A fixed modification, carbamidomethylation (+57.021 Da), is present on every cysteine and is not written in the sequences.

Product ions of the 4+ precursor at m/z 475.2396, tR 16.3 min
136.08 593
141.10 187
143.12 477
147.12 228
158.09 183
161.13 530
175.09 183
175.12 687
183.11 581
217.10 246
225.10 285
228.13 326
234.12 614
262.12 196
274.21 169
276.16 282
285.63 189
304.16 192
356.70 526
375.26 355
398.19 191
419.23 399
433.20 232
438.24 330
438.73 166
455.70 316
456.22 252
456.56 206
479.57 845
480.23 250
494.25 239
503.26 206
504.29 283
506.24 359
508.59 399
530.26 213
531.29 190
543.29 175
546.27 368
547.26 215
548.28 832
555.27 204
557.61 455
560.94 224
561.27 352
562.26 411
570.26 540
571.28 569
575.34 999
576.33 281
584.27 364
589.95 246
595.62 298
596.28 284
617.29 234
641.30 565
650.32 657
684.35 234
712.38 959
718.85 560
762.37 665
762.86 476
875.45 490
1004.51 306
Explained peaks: none
Peptide matches: no peptide assigned
Neutral mass: 1896.929 Da

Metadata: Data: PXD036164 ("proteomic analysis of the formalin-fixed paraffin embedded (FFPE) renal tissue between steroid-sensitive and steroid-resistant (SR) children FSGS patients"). Species: Homo sapiens. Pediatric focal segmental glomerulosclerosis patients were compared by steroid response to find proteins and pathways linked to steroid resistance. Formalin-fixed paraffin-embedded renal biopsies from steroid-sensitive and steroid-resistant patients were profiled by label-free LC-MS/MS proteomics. Sample conditions: material: kidney biopsy, formalin-fixed paraffin-embedded; clinical group: focal segmental glomerulosclerosis (children). For digestion, trypsin was used. Fragmentation: HCD; instrument: Q Exactive HF.